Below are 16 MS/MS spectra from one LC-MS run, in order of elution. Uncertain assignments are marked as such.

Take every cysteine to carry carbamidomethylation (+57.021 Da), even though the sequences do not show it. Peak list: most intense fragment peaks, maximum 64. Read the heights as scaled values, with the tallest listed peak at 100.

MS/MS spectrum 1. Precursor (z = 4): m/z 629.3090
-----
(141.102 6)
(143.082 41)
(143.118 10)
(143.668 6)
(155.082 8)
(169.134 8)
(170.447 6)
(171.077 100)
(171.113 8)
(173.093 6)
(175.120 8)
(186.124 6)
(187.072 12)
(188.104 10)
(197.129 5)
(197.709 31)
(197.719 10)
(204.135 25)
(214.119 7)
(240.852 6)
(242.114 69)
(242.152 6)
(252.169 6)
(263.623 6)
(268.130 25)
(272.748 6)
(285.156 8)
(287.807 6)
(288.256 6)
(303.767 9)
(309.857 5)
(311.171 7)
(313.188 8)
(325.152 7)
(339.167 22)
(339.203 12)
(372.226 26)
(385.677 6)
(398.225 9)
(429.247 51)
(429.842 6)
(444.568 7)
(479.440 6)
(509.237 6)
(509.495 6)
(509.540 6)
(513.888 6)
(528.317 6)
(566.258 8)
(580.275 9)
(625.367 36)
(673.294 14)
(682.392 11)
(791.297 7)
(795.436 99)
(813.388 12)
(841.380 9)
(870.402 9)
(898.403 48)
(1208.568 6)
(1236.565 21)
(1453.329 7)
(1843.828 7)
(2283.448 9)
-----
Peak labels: no ion series assigned
Top candidate: unassigned

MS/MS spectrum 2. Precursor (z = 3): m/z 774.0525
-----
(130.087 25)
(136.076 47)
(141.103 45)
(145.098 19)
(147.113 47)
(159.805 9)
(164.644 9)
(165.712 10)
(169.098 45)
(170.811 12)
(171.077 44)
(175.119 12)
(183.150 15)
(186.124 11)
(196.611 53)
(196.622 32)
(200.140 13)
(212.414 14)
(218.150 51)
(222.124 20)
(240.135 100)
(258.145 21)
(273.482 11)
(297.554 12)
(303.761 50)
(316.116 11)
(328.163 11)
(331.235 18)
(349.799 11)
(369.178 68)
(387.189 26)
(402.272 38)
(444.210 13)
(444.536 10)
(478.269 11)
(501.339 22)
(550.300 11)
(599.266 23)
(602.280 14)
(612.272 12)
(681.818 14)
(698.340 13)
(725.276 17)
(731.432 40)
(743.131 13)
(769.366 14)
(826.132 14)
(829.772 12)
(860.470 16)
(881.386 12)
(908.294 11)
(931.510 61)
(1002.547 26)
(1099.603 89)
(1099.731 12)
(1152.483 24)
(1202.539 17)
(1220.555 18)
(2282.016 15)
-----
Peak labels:
y1+: 147.113
y2+: 218.150
y3+: 331.235
y4+: 402.272
y5+: 501.339
y7+: 731.432
y8+: 860.470
y9+: 931.510
y10+: 1002.547
y11+: 1099.603
y11++: 550.300
b2+: 258.145
b3+: 387.189
b11+: 1220.555
y1-NH3+: 130.087
y2-H2O+: 200.140
b2-H2O+: 240.135
b3-H2O+: 369.178
b11-H2O+: 1202.539
int. AP-CO: 141.103
int. AP: 169.098
int. DEA: 316.116
int. AKDE: 444.210
int. PAAETE: 599.266
Top candidate: EKEMTSAKDEAPAAETEVALAK with an M+1 precursor (prob. 99%)
Modifications: none; Chemical formula: C97H163N25O38S; Calculated monoisotopic mass: 2318.1312 Da; Backbone bonds with an ion: 12 of 21; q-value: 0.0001

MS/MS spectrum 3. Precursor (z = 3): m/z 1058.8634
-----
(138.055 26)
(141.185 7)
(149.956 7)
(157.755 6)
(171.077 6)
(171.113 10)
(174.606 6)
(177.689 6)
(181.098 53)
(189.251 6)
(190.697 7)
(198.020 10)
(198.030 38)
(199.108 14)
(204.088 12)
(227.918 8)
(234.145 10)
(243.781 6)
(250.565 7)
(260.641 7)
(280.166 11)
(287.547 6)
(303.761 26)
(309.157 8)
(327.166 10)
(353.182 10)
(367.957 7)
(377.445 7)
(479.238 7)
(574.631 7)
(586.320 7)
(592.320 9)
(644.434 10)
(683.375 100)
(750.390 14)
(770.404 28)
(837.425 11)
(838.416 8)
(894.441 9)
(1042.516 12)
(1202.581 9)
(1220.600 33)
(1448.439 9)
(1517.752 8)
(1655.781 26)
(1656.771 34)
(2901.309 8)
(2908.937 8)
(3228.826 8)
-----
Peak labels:
y2+: 234.145
y6+: 586.320
y7+: 683.375
y8+: 770.404
y11+: 1042.516
y17+: 1655.781
b4+: 479.238
b5+: 592.320
b7+: 750.390
b8+: 837.425
b9+: 894.441
b12+: 1220.600
b12-H2O+: 1202.581
int. PT-CO: 171.113
int. PT-H2O: 181.098
int. PT: 199.108
int. PTQ-H2O: 309.157
int. PTQ: 327.166
int. PGPT: 353.182
y17+ iso1: 1656.771
Top candidate: VQNHLSASGPTQPTVPSSVNEGSQSPPGPTSK with an M+2 precursor (prob. 90%)
Modifications: none; Chemical formula: C133H214N40O50; Calculated monoisotopic mass: 3171.5432 Da; Backbone bonds with an ion: 12 of 31; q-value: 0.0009

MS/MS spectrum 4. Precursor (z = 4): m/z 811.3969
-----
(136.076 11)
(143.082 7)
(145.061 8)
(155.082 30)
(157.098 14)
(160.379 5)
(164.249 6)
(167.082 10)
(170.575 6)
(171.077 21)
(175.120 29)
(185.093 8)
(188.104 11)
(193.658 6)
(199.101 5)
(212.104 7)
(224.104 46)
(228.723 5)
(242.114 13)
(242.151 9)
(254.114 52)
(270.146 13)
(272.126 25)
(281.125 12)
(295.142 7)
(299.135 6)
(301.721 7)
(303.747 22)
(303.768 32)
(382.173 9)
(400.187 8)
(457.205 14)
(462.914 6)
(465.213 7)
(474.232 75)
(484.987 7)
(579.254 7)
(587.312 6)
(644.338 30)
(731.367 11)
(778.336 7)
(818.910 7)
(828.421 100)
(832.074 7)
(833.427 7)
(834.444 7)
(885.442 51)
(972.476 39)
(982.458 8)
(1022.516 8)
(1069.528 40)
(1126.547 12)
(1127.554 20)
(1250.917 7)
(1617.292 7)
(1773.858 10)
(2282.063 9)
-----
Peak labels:
y1+: 175.120
b2+: 185.093
b3+: 272.126
b6+: 644.338
y5-NH3+: 474.232
b2-H2O+: 167.082
b3-H2O+: 254.114
b8-H2O+: 828.421
a2+: 157.098
int. PAT: 270.146
Top candidate: PSSFPKAMETTTTTTTTSTAAPATPSAGGAASSR (prob. 20%); else SPNPALTFCVKTHDRLYYM[Oxidation]VAPSAEAMR with an M+1 precursor (prob. 15%); else SPNPALTFCVKTHDRLYYMVAPSAEAM[Oxidation]R with an M+1 precursor (prob. 5%)

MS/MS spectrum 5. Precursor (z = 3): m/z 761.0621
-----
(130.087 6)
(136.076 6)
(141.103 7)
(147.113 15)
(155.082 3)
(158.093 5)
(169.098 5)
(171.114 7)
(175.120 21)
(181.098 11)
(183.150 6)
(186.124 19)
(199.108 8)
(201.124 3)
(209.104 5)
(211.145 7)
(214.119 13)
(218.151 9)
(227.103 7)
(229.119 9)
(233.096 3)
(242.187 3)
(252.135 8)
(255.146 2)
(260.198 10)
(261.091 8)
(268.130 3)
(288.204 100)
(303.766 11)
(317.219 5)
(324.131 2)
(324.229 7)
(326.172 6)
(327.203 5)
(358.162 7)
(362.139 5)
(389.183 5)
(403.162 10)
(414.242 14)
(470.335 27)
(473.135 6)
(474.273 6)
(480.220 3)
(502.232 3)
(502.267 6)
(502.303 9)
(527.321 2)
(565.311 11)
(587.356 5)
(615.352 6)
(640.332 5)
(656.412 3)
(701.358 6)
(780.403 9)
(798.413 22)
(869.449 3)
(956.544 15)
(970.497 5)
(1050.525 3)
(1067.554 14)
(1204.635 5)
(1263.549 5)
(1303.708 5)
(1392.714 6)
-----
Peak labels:
y1+: 175.120
y4+: 414.242
y7+: 701.358
y8+: 798.413
y9+: 869.449
y10+: 970.497
y11+: 1067.554
y14+: 1392.714
b2+: 261.091
b3+: 362.139
y1-NH3+: 158.093
y2-NH3+: 255.146
y8-H2O+: 780.403
y11-NH3+: 1050.525
a2+: 233.096
int. PEV: 326.172
int. PTSKI: 527.321
Top candidate: METPTSKIPEVPTAPTADAAPR with an M+1 precursor (prob. 90%)
Modifications: none; Chemical formula: C98H162N26O34S; Calculated monoisotopic mass: 2279.1467 Da; Backbone bonds with an ion: 10 of 21; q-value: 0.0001

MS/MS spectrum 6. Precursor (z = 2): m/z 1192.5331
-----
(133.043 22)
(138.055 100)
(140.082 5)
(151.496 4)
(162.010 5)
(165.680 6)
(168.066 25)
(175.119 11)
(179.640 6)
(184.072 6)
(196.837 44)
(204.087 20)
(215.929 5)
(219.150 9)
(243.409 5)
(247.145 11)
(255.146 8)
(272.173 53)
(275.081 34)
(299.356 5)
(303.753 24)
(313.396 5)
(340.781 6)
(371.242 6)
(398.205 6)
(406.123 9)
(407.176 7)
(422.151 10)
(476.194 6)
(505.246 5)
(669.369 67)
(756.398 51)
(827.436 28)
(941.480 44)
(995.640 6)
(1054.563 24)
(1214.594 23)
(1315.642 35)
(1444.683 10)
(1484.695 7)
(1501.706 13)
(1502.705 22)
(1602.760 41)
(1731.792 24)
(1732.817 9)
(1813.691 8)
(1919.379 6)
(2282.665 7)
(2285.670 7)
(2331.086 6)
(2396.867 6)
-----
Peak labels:
y1+: 175.119
y2+: 272.173
y3+: 371.242
y6+: 669.369
y7+: 756.398
y8+: 827.436
y9+: 941.480
y10+: 1054.563
y11+: 1214.594
y12+: 1315.642
y13+: 1444.683
y14+: 1501.706
y15+: 1602.760
y16+: 1731.792
b2+: 247.145
b3+: 407.176
y2-NH3+: 255.146
y14-NH3+: 1484.695
a2+: 219.150
int. CN: 275.081
int. PSNV: 398.205
int. CNM: 406.123
int. FCN: 422.151
immonium C(cam): 133.043
y14+ iso1: 1502.705
Top candidate: VFCNMETGETCINASPSNVPR with an M+1 precursor (prob. 98%)
Modifications: only the fixed ones; Chemical formula: C97H155N29O35S3; Calculated monoisotopic mass: 2382.0403 Da; Backbone bonds with an ion: 16 of 20; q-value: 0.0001

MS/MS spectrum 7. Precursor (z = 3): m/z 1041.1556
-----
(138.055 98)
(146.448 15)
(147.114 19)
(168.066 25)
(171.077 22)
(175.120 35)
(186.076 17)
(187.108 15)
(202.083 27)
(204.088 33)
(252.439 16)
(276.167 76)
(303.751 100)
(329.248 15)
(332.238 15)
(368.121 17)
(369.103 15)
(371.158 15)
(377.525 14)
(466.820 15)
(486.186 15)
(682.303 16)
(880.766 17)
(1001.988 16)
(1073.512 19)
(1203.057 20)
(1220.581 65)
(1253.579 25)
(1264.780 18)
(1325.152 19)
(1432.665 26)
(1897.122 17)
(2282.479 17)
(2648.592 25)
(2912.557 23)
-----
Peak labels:
y1+: 175.120
y2+: 276.167
y9+: 1073.512
y10+: 1220.581
y12+: 1432.665
y17++: 1001.988
y21++: 1203.057
y22++: 1253.579
b5-NH3+: 486.186
a2+: 187.108
Top candidate: VDNSSLTGESEPQ[Deamidated]TRSPDFTNENPLETR (prob. 80%)

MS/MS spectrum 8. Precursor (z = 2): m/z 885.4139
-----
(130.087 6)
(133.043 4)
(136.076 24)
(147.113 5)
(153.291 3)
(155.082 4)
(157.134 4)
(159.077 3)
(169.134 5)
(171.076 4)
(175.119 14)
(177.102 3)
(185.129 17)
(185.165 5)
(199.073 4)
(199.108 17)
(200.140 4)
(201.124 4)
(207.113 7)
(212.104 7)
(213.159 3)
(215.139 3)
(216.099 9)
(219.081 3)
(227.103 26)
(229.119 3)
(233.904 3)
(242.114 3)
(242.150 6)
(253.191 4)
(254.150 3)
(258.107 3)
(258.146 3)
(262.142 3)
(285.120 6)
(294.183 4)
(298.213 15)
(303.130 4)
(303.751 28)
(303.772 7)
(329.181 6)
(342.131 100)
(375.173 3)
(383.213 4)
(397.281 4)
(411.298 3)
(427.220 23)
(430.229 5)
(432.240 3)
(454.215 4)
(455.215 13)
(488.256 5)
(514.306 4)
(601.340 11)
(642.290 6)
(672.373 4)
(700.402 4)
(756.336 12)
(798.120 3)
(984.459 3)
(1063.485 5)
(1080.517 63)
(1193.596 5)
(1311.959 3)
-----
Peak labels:
y1+: 147.113
y2+: 294.183
y3+: 454.215
y5+: 642.290
y6+: 756.336
y9+: 1080.517
y10+: 1193.596
y1-NH3+: 130.087
y9-NH3+: 1063.485
a2+: 207.113
int. NST-H2O: 285.120
int. NST: 303.130
int. PED: 342.131
int. PEDI: 455.215
immonium C(cam): 133.043
immonium Y: 136.076
Top candidate: YAPEDIPNINSTCFK with an M+1 precursor (prob. 99%)
Modifications: only the fixed ones; Chemical formula: C78H117N19O26S; Calculated monoisotopic mass: 1767.8138 Da; Backbone bonds with an ion: 7 of 14; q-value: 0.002

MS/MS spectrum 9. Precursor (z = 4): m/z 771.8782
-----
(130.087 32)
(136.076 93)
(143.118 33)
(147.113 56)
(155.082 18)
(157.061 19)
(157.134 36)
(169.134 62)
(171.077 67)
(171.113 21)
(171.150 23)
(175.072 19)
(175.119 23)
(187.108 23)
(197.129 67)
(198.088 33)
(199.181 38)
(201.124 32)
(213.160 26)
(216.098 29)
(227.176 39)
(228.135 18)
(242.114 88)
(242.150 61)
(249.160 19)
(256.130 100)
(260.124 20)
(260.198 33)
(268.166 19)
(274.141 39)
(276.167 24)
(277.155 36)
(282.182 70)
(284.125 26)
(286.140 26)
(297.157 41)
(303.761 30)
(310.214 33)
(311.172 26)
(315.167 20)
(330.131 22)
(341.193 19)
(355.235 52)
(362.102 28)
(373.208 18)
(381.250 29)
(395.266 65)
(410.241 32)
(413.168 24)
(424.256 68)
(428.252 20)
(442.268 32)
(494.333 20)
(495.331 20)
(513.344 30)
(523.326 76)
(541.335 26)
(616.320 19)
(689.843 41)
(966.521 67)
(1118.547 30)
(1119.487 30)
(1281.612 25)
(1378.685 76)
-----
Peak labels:
y1+: 147.113
y2+: 260.198
y8+: 966.521
y12+: 1378.685
y12++: 689.843
b2+: 175.072
b3+: 274.141
b4+: 373.208
y1-NH3+: 130.087
b2-H2O+: 157.061
b3-H2O+: 256.130
int. PGE: 284.125
int. VQS-H2O: 297.157
int. PVL: 310.214
int. NPV: 311.172
int. VQS: 315.167
int. VDD: 330.131
int. DDM: 362.102
int. PGEE: 413.168
int. NPVL: 424.256
immonium Y: 136.076
Top candidate: SSVVDDMVQSNPVLYAPGEEPNHCVVIK with an M+1 precursor (prob. 80%); else SSVVDDMVQSN[Deamidated]PVLYAPGEEPNHCVVIK (prob. 5%)
Either deamidation, or the instrument picked a heavier isotope.

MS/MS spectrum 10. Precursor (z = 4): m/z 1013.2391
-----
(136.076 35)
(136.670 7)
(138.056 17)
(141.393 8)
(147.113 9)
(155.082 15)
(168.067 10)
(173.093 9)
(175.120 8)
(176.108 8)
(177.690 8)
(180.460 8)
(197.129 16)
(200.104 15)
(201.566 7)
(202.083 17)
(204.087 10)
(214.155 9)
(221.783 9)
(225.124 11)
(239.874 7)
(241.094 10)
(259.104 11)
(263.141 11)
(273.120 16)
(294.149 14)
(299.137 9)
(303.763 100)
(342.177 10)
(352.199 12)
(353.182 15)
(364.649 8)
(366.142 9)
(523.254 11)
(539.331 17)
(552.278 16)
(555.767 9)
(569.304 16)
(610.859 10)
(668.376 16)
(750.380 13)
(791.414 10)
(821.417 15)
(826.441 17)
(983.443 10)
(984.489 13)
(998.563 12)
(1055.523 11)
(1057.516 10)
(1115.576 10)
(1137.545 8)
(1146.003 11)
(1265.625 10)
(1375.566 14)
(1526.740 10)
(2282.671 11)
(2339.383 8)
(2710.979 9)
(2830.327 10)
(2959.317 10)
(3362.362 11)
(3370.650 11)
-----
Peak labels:
y1+: 147.113
y4+: 523.254
y6+: 750.380
y7+: 821.417
y8+: 984.489
y9+: 1055.523
b5+: 569.304
b6+: 668.376
b8+: 826.441
b2-NH3+: 225.124
b3-H2O+: 352.199
b3-NH3+: 353.182
b5-NH3+: 552.278
a2+: 214.155
int. SNA: 273.120
int. LNN: 342.177
immonium Y: 136.076
Top candidate: QLQQAVTGISNAAQATASDDASQHQGGGGELAYALNNFDK with an M+3 precursor (prob. 55%)

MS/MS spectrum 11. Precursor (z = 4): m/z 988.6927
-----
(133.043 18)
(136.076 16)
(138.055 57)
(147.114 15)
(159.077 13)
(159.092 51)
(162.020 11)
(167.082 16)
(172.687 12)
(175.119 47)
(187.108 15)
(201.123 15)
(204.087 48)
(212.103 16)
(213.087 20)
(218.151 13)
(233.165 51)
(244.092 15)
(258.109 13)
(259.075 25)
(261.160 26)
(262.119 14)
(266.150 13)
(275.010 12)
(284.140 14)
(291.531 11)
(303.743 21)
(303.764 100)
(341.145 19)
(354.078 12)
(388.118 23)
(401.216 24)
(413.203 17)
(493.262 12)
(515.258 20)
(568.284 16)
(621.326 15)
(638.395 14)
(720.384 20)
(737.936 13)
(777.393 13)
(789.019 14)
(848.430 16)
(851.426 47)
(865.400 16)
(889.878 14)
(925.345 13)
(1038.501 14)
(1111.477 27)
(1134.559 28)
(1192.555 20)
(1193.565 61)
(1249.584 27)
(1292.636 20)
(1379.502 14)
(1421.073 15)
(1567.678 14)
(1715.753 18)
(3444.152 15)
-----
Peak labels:
y1+: 147.114
y2+: 218.151
y5+: 493.262
y6+: 621.326
y7+: 720.384
y8+: 851.426
y10+: 1134.559
y11+: 1249.584
y2-NH3+: 201.123
b9-NH3+: 925.345
a2+: 159.077
int. EAG: 258.109
int. PAP: 266.150
int. PEN: 341.145
immonium C(cam): 133.043
immonium W: 159.092
Top candidate: ADCSPENPAPGDERGLDATEAGEDFVDPWMVQTSSAK with an M+2 precursor (prob. 55%)

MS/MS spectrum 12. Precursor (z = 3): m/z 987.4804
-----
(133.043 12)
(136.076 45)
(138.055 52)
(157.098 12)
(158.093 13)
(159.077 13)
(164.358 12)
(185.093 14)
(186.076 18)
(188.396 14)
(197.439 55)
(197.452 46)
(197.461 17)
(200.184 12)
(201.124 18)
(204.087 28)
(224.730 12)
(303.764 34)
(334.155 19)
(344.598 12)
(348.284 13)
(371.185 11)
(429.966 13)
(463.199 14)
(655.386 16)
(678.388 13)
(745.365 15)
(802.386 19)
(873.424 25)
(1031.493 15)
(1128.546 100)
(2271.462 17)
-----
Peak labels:
y6+: 745.365
y7+: 802.386
y8+: 873.424
y10+: 1031.493
y11+: 1128.546
b2+: 159.077
y1-NH3+: 158.093
immonium C(cam): 133.043
immonium Y: 136.076
Top candidate: SAENCLLYTHLPLDGFPSAAGPEALCR with an M+1 precursor (prob. 60%)

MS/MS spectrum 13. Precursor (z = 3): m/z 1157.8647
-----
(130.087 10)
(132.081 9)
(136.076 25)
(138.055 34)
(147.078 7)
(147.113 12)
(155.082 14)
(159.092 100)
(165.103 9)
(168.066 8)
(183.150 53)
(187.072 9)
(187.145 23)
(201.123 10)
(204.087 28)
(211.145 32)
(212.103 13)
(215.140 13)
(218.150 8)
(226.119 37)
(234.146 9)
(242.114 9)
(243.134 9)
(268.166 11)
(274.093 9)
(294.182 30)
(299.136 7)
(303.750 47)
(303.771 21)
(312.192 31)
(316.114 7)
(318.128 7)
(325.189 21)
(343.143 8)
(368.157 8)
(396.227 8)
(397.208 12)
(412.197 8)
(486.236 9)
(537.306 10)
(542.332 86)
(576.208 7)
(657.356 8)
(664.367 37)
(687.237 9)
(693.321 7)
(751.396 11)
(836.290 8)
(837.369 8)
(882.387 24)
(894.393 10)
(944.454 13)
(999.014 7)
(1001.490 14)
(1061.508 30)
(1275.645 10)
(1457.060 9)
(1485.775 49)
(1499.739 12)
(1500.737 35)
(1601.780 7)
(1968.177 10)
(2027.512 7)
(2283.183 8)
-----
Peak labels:
y1+: 147.113
y2+: 218.150
y5+: 542.332
y6+: 657.356
y10+: 1061.508
y12+: 1275.645
y14+: 1485.775
b8+: 882.387
y1-NH3+: 130.087
y2-NH3+: 201.123
int. SGP: 242.114
int. PIT-H2O: 294.182
int. PIT: 312.192
int. TSE: 318.128
int. PNL: 325.189
int. PNLA: 396.227
int. PQW: 412.197
immonium Y: 136.076
immonium W: 159.092
Top candidate: FCASGPYVGEDCPQWMVPITISTSEDPNLAK with an M+2 precursor (prob. 55%); else FCASGPYVGEDCPQ[Deamidated]WMVPITISTSEDPNLAK with an M+1 precursor (prob. 35%)
Either deamidation, or the instrument picked a heavier isotope.

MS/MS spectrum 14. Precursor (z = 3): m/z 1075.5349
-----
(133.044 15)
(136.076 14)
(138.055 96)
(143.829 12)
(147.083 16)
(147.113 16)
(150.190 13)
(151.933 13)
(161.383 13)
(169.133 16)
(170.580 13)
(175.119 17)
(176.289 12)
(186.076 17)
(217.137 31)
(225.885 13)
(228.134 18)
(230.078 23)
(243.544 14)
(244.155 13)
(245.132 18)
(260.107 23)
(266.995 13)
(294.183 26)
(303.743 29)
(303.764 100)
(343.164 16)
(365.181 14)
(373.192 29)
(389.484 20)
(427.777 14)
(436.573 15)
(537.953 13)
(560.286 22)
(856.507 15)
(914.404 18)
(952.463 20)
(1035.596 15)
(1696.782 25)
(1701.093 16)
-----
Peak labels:
y1+: 147.113
y5+: 560.286
y8+: 914.404
y16+: 1696.782
b2+: 245.132
b3+: 373.192
a2+: 217.137
int. DNL: 343.164
immonium C(cam): 133.044
Top candidate: IMQLGTLVDNLTIDPDTGDILAGCHPNAMK with an M+1 precursor (prob. 55%)

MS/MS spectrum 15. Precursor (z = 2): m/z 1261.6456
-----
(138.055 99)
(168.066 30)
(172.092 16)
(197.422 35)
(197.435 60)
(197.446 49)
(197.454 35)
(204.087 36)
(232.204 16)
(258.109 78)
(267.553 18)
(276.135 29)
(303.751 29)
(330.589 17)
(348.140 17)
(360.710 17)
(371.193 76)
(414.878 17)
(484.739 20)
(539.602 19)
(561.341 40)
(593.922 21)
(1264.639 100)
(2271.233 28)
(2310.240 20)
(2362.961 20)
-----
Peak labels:
y5+: 561.341
y11+: 1264.639
b2+: 258.109
b3+: 371.193
Top candidate: QEIFQEQLAAVPEFCGLGPLFK with an M+1 precursor (prob. 50%); else QEIFQEQ[Deamidated]LAAVPEFCGLGPLFK (prob. 5%)
Either deamidation, or the instrument picked a heavier isotope.

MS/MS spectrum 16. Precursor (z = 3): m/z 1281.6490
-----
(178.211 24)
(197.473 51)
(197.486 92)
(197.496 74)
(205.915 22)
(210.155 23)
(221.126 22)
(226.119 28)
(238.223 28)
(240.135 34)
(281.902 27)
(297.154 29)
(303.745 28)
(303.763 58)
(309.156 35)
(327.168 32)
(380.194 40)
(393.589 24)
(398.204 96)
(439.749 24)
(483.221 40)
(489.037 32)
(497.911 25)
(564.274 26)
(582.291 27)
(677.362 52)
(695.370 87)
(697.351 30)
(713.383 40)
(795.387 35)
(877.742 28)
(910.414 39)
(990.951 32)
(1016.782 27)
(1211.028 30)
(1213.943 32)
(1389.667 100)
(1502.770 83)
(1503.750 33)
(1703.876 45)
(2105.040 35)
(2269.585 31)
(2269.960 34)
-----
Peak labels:
y7+: 795.387
y8+: 910.414
y12+: 1389.667
y19+: 2105.040
b4+: 327.168
b5+: 398.204
b8+: 713.383
b4-H2O+: 309.156
b5-H2O+: 380.194
b7-H2O+: 582.291
b8-H2O+: 695.370
int. GPA: 226.119
int. PAA: 240.135
int. GPAA: 297.154
int. PDGAAA: 483.221
Top candidate: TGPAATTLPDGAAAEALVESSEVTVIGFFKDVESDFAK with an M+2 precursor (prob. 60%)

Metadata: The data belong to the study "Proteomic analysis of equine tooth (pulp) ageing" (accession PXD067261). The sample was taken from Equus caballus. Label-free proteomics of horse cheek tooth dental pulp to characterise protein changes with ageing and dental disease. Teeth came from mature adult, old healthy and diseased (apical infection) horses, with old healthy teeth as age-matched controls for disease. Experimental condition: material: dental pulp of cheek tooth; extract: guanidine hydrochloride extract. The peptides come from proteins digested with trypsin. Acquisition instrument: Q Exactive HF.